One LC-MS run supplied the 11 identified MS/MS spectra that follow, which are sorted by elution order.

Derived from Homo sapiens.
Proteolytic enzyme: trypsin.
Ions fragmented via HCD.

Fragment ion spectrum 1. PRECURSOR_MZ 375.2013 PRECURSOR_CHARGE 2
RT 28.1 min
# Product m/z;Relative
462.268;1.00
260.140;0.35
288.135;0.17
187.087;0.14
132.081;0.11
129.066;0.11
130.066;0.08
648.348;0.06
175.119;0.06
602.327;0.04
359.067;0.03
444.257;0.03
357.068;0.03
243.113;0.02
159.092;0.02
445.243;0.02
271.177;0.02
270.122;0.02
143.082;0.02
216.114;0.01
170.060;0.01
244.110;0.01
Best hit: TWSSLR
Conf.: high
Theoretical neutral mass: 748.3868 Da
Bond coverage: 3 of 5
Measured neutral mass: 748.388 Da
Fragment matches: 159.09 is immonium W; 175.12 is y1+; 260.14 is a2+; 270.12 is b2-H2O+; 271.18 is y2-NH3+; 288.14 is b2+; 444.26 is y4-H2O+; 445.24 is y4-NH3+; 462.27 is y4+; 648.35 is y5+

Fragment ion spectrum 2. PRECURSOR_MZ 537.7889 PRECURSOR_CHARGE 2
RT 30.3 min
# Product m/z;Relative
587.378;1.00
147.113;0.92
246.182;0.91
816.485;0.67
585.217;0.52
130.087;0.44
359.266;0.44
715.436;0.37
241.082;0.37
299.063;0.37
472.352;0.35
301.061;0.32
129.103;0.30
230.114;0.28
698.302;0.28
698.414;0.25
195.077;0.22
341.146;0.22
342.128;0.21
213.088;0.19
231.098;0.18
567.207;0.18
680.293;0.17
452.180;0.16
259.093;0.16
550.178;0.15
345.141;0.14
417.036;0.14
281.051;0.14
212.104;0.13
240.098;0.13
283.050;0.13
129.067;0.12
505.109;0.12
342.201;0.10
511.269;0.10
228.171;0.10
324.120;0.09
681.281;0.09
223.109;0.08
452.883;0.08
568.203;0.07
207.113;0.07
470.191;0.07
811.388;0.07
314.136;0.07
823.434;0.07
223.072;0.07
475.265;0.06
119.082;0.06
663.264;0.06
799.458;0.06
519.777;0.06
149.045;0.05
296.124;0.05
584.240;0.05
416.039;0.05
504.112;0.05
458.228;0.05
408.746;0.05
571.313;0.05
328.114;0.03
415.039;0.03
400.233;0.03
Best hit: EQ[Deamidated]TQDLIVK
Conf.: very high
Theoretical neutral mass: 1073.5605 Da
Bond coverage: 7 of 8
Measured neutral mass: 1073.563 Da
Fragment matches: 129.10 is y1-H2O+; 130.09 is y1-NH3+; 147.11 is y1+; 212.10 is int(TQ-H2O); 228.17 is y2-H2O+; 230.11 is int(TQ); 231.10 is a2+; 241.08 is b2-H2O+; 246.18 is y2+; 259.09 is b2+; 342.13 is b3-H2O+; 342.20 is int(DLI); 345.14 is int(TQD); 359.27 is y3+; 400.23 is y7-NH3++; 408.75 is y7++; 458.23 is int(TQDL); 470.19 is b4-H2O+; 472.35 is y4+; 585.22 is b5-H2O+; 587.38 is y5+; 698.30 is b6-H2O+; 698.41 is y6-NH3+; 715.44 is y6+; 799.46 is y7-NH3+; 811.39 is b7-H2O+; 816.49 is y7+

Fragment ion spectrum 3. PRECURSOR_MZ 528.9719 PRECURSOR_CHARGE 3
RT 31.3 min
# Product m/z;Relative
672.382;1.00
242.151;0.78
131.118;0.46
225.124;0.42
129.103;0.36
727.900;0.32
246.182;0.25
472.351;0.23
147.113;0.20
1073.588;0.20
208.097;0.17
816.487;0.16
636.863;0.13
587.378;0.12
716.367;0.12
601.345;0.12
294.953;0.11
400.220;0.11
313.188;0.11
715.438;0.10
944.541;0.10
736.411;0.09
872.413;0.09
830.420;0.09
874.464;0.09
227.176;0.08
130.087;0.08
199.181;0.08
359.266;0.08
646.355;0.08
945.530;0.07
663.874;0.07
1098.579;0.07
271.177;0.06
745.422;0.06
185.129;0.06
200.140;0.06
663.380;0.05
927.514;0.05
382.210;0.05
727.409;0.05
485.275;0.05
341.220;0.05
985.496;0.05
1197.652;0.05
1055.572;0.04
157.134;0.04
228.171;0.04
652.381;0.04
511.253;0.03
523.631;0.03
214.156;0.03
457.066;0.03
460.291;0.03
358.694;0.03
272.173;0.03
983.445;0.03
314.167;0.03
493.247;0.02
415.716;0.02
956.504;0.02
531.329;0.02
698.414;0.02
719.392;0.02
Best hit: LQAAKEQTQDLIVK
Conf.: very high
Theoretical neutral mass: 1583.8883 Da
Bond coverage: 13 of 13
Measured neutral mass: 1583.894 Da
Fragment matches: 129.10 is y1-H2O+; 130.09 is y1-NH3+; 147.11 is y1+; 199.18 is int(LI-CO); 200.14 is int(AK); 214.16 is a2+; 225.12 is b2-NH3+; 227.18 is int(LI); 228.17 is y2-H2O+; 242.15 is b2+; 246.18 is y2+; 271.18 is int(AAK); 313.19 is b3+; 359.27 is y3+; 400.22 is int(AAKE); 472.35 is y4+; 587.38 is y5+; 601.35 is y10++; 636.86 is y11++; 663.38 is y12-H2O++; 663.87 is y12-NH3++; 672.38 is y12++; 698.41 is y6-NH3+; 715.44 is y6+; 727.41 is y13-H2O++; 727.90 is y13-NH3++; 736.41 is y13++; 816.49 is y7+; 927.51 is y8-NH3+; 944.54 is y8+; 1055.57 is y9-H2O+; 1073.59 is y9+

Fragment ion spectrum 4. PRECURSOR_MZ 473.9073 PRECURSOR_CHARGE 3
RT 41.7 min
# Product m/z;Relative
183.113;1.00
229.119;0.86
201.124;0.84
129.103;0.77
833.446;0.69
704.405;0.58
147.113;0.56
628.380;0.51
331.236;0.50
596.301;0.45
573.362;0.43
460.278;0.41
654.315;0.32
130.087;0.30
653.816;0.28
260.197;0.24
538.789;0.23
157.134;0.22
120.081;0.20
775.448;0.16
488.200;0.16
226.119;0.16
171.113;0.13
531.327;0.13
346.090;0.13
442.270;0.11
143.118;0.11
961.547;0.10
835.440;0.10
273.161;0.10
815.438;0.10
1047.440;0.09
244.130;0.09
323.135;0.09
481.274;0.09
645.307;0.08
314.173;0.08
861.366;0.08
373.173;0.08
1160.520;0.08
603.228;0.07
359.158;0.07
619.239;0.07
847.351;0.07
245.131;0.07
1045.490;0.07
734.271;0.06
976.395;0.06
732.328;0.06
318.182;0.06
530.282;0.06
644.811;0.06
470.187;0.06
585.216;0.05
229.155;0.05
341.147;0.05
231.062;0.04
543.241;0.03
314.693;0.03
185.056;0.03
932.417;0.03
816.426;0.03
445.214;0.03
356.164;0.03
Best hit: LDN[Deamidated]DKEMLEALK
Conf.: very high
Theoretical neutral mass: 1418.6963 Da
Bond coverage: 11 of 11
Measured neutral mass: 1418.700 Da
Fragment matches: 129.10 is y1-H2O+; 130.09 is y1-NH3+; 147.11 is y1+; 201.12 is a2+; 229.12 is b2+; 231.06 is int(DN[Deamidated]); 244.13 is int(DK); 245.13 is int(ML); 260.20 is y2+; 314.17 is int(LEA); 331.24 is y3+; 346.09 is int(DN[Deamidated]D); 359.16 is int(N[Deamidated]DK); 373.17 is int(DKE); 442.27 is y4-H2O+; 445.21 is int(MLEA); 460.28 is y4+; 481.27 is y8++; 488.20 is int(N[Deamidated]DKE); 538.79 is y9++; 573.36 is y5+; 596.30 is y10++; 644.81 is y11-H2O++; 645.31 is y11-NH3++; 653.82 is y11++; 654.32 is y11++ 13C; 704.41 is y6+; 815.44 is y7-H2O+; 816.43 is y7-NH3+; 833.45 is y7+; 847.35 is b7+; 961.55 is y8+; 1160.52 is b10+

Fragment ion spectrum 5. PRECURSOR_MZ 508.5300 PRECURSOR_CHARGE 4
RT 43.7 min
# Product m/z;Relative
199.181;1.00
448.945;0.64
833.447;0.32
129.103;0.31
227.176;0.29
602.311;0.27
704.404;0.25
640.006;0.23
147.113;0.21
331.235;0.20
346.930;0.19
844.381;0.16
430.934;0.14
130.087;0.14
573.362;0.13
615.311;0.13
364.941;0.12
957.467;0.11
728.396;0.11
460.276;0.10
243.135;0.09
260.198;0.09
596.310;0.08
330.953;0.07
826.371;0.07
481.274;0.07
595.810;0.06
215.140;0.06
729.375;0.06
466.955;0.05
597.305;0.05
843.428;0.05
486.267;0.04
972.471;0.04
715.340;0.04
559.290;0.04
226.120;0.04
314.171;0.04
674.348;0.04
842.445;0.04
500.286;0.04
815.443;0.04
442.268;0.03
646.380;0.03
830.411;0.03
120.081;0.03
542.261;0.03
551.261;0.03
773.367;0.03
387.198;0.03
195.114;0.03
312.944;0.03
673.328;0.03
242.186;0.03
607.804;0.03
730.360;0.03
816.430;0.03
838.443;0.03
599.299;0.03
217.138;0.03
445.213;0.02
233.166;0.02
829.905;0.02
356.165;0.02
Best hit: ILETRLDNDKEMLEALK
Conf.: high
Theoretical neutral mass: 2030.0718 Da
Bond coverage: 12 of 16
Measured neutral mass: 2030.091 Da
Fragment matches: 129.10 is y1-H2O+; 130.09 is y1-NH3+; 147.11 is y1+; 199.18 is a2+; 215.14 is int(LE-CO); 227.18 is b2+; 242.19 is y2-H2O+; 243.14 is int(LE); 260.20 is y2+; 314.17 is int(LEA); 331.24 is y3+; 387.20 is int(ETR); 442.27 is y4-H2O+; 445.21 is int(MLEA); 460.28 is y4+; 481.27 is y8++; 486.27 is int(TRLD); 500.29 is int(LETR); 573.36 is y5+; 595.81 is y10++; 596.31 is y10++ 13C; 602.31 is y15+++; 640.01 is y16+++; 704.40 is y6+; 815.44 is y7-H2O+; 833.45 is y7+; 838.44 is y14++

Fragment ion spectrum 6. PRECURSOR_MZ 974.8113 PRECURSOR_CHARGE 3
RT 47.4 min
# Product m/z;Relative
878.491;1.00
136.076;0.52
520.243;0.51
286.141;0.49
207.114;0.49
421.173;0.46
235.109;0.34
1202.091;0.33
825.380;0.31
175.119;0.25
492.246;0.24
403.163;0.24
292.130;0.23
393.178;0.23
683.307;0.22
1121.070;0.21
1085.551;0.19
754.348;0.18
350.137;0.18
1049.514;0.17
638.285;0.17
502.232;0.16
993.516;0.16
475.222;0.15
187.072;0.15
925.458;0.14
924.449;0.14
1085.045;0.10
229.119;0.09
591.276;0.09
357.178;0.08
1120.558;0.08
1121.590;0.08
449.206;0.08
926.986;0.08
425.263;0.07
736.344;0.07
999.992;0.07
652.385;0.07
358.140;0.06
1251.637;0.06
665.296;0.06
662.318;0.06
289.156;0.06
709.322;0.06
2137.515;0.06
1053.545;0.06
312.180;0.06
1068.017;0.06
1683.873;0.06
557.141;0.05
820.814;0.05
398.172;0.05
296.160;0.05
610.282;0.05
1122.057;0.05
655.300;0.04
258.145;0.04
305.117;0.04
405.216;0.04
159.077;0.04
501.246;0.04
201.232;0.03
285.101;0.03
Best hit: AYGEVYAAVM[Oxidation]NPINEYKDPENILHR
Conf.: very high
Theoretical neutral mass: 2921.4018 Da
Bond coverage: 14 of 24
Measured neutral mass: 2921.412 Da
Fragment matches: 136.08 is immonium Y; 159.08 is int(GE-CO); 175.12 is y1+; 187.07 is int(GE); 207.11 is a2+; 229.12 is int(EV); 235.11 is b2+; 286.14 is int(GEV); 292.13 is b3+; 312.18 is y2+; 350.14 is int(YGE); 357.18 is int(INE); 393.18 is a4+; 403.16 is b4-H2O+; 405.22 is int(VYAA); 421.17 is b4+; 425.26 is y3+; 449.21 is int(YGEV); 492.25 is a5+; 502.23 is b5-H2O+; 520.24 is b5+; 652.39 is y5+; 665.30 is b6-H2O+; 683.31 is b6+; 754.35 is b7+; 825.38 is b8+; 878.49 is y7+; 924.45 is b9+; 925.46 is b9+ 13C; 993.52 is y8+; 999.99 is y16++; 1049.51 is y17++; 1085.05 is y18++; 1085.55 is y18++ 13C; 1120.56 is y19++; 1202.09 is y20++; 1251.64 is y21++

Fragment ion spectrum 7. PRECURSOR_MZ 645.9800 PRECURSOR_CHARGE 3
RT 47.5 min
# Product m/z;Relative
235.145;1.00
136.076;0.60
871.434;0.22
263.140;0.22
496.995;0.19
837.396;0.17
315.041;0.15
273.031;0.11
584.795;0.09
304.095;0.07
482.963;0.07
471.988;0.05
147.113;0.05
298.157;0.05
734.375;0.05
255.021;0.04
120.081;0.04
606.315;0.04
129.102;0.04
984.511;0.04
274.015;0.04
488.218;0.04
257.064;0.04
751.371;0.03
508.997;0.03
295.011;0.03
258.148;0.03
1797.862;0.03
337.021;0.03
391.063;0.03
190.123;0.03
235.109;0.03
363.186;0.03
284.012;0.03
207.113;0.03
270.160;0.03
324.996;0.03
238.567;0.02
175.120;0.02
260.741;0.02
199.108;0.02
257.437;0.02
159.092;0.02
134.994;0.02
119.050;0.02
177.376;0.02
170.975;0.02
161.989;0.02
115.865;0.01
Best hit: YVGDM[Oxidation]LAWLHQATASEK
Conf.: very high
Theoretical neutral mass: 1934.9196 Da
Bond coverage: 8 of 16
Measured neutral mass: 1934.918 Da
Fragment matches: 129.10 is y1-H2O+; 136.08 is immonium Y; 147.11 is y1+; 159.09 is immonium W; 235.15 is a2+; 258.15 is y2-H2O+; 263.14 is b2+; 363.19 is y3+; 606.32 is y6+; 734.38 is y7+; 751.37 is y13++; 837.40 is y15++; 871.43 is y8+; 984.51 is y9+

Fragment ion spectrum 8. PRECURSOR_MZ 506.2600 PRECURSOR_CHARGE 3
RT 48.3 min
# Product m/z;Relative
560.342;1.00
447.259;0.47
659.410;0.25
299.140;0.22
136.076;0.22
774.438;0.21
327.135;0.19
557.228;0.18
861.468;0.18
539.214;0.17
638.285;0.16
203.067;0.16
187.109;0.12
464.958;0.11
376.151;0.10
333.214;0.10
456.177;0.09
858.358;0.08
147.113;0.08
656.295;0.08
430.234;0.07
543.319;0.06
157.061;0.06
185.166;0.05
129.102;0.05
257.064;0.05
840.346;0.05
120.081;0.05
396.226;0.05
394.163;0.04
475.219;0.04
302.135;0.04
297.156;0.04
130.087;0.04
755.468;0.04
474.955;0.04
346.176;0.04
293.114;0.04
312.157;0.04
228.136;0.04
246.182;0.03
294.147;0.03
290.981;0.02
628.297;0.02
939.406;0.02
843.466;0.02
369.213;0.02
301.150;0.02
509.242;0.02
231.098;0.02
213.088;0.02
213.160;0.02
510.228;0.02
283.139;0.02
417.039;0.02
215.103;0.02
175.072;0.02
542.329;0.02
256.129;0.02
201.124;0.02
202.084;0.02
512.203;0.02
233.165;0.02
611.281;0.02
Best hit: YYETVSDVLNSVK
Conf.: high
Theoretical neutral mass: 1515.7457 Da
Bond coverage: 11 of 12
Measured neutral mass: 1515.758 Da
Fragment matches: 129.10 is y1-H2O+; 130.09 is y1-NH3+; 136.08 is immonium Y; 147.11 is y1+; 175.07 is int(SD-CO); 185.17 is int(VL-CO); 187.11 is int(VS); 201.12 is int(TV); 202.08 is int(NS); 203.07 is int(SD); 213.09 is int(ET-H2O); 213.16 is int(VL); 215.10 is int(DV); 228.14 is int(LN); 231.10 is int(ET); 246.18 is y2+; 283.14 is int(NSV-H2O); 293.11 is int(YE); 299.14 is a2+; 301.15 is int(NSV); 302.14 is int(VSD); 327.14 is b2+; 333.21 is y3+; 376.15 is int(YET-H2O); 394.16 is int(YET); 430.23 is y4-NH3+; 447.26 is y4+; 456.18 is b3+; 539.21 is b4-H2O+; 542.33 is y5-H2O+; 543.32 is y5-NH3+; 557.23 is b4+; 560.34 is y5+; 628.30 is a5+; 638.29 is b5-H2O+; 656.30 is b5+; 659.41 is y6+; 774.44 is y7+; 840.35 is b7-H2O+; 843.47 is y8-H2O+; 858.36 is b7+; 861.47 is y8+; 939.41 is b8-H2O+

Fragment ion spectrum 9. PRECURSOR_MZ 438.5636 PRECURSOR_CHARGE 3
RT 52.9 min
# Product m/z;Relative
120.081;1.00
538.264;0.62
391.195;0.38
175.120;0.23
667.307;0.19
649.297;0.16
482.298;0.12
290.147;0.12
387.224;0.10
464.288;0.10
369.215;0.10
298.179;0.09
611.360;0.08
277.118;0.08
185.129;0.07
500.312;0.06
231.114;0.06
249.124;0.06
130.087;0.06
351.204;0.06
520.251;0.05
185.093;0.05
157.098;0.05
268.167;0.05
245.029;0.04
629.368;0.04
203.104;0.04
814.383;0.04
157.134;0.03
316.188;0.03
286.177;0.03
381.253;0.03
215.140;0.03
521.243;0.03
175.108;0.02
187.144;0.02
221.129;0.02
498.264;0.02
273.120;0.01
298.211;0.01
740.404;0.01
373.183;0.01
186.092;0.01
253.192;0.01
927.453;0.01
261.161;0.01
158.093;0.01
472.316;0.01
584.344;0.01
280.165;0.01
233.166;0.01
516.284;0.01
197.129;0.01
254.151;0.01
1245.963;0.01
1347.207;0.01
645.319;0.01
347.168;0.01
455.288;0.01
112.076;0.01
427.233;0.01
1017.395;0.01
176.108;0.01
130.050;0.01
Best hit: TTLALFEFTDR
Conf.: very high
Theoretical neutral mass: 1312.6663 Da
Bond coverage: 9 of 10
Measured neutral mass: 1312.669 Da
Fragment matches: 120.08 is immonium F; 157.13 is int(LA-CO); 158.09 is y1-NH3+; 175.11 is a2+; 175.12 is y1+; 185.09 is b2-H2O+; 185.13 is int(LA); 187.14 is int(TL-CO); 197.13 is int(TL-H2O); 203.10 is b2+; 215.14 is int(TL); 221.13 is int(FT-CO); 231.11 is int(FT-H2O); 233.17 is int(LF-CO); 249.12 is int(FT); 261.16 is int(LF); 268.17 is int(TLA-H2O); 273.12 is y2-NH3+; 277.12 is int(FE); 286.18 is int(TLA); 290.15 is y2+; 298.18 is b3-H2O+; 316.19 is b3+; 369.22 is b4-H2O+; 373.18 is y3-H2O+; 387.22 is b4+; 391.20 is y3+; 472.32 is a5+; 482.30 is b5-H2O+; 500.31 is b5+; 520.25 is y4-H2O+; 538.26 is y4+; 629.37 is b6-H2O+; 649.30 is y5-H2O+; 667.31 is y5+; 814.38 is y6+; 927.45 is y7+

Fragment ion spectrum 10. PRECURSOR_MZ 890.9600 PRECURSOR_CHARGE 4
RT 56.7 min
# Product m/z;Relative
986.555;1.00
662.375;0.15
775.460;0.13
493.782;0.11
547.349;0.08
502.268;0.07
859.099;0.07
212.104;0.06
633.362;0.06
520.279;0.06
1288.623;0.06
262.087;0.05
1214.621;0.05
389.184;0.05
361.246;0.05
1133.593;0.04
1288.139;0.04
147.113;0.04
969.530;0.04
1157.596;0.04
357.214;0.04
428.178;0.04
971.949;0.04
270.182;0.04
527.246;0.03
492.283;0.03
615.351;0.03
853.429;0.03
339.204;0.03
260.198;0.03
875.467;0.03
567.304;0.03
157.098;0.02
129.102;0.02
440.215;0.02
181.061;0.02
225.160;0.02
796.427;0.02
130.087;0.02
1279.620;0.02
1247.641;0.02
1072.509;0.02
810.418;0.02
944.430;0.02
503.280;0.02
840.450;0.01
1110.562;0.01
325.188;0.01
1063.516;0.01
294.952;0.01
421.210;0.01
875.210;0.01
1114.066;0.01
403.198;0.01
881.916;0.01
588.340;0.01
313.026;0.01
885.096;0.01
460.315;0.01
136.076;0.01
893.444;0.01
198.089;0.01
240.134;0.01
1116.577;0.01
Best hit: VGLSYIYNTVQQHKPEQGSLANM[Oxidation]PNLDSVTLK
Conf.: very high
Theoretical neutral mass: 3559.7981 Da
Bond coverage: 16 of 31
Measured neutral mass: 3559.811 Da
Fragment matches: 129.10 is a2+; 130.09 is y1-NH3+; 136.08 is immonium Y; 147.11 is y1+; 157.10 is b2+; 212.10 is int(PN); 260.20 is y2+; 262.09 is int(NM[Oxidation]); 270.18 is b3+; 325.19 is int(PNL); 339.20 is b4-H2O+; 357.21 is b4+; 361.25 is y3+; 421.21 is int(GLSY); 440.22 is int(PNLD); 460.32 is y4+; 492.28 is a5+; 493.78 is y9++; 502.27 is b5-H2O+; 520.28 is b5+; 527.25 is int(PNLDS); 547.35 is y5+; 567.30 is y10++; 615.35 is b6-H2O+; 633.36 is b6+; 662.38 is y6+; 775.46 is y7+; 796.43 is b7+; 859.10 is b23+++; 893.44 is b8-NH3+; 969.53 is y9-NH3+; 986.56 is y9+; 1133.59 is y10+; 1157.60 is b21++; 1214.62 is b22++; 1247.64 is y11+; 1279.62 is b23-NH3++; 1288.14 is b23++

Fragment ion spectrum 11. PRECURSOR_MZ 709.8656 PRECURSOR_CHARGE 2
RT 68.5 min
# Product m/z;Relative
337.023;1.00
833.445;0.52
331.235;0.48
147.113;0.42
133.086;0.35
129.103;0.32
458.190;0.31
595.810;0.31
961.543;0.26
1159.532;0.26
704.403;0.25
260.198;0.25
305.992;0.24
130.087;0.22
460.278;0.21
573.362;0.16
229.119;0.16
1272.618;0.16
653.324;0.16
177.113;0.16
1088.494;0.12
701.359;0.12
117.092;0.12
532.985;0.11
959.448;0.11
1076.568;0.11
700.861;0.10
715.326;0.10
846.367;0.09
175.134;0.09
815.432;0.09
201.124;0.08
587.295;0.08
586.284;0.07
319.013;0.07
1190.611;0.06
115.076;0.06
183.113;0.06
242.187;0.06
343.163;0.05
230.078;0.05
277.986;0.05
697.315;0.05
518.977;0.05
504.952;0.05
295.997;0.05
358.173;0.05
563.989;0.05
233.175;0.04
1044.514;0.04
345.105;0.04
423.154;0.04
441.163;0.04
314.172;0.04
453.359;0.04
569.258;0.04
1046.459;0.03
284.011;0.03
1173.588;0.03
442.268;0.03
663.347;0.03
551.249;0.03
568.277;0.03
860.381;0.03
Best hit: LDNDKEMLEALK
Conf.: very high
Theoretical neutral mass: 1417.7123 Da
Bond coverage: 11 of 11
Measured neutral mass: 1417.717 Da
Fragment matches: 129.10 is y1-H2O+; 130.09 is y1-NH3+; 147.11 is y1+; 201.12 is a2+; 229.12 is b2+; 230.08 is int(DN); 242.19 is y2-H2O+; 260.20 is y2+; 314.17 is int(LEA); 331.24 is y3+; 343.16 is b3+; 345.11 is int(DND); 358.17 is int(NDK); 441.16 is b4-NH3+; 442.27 is y4-H2O+; 458.19 is b4+; 460.28 is y4+; 568.28 is b5-H2O+; 569.26 is b5-NH3+; 573.36 is y5+; 586.28 is b5+; 587.30 is y10-NH3++; 595.81 is y10++; 653.32 is y11++; 697.32 is b6-H2O+; 700.86 is parent-H2O++; 701.36 is parent-NH3++; 704.40 is y6+; 715.33 is b6+; 815.43 is y7-H2O+; 833.45 is y7+; 846.37 is b7+; 959.45 is b8+; 961.54 is y8+; 1076.57 is y9+; 1088.49 is b9+; 1159.53 is b10+; 1173.59 is y10-NH3+; 1190.61 is y10+; 1272.62 is b11+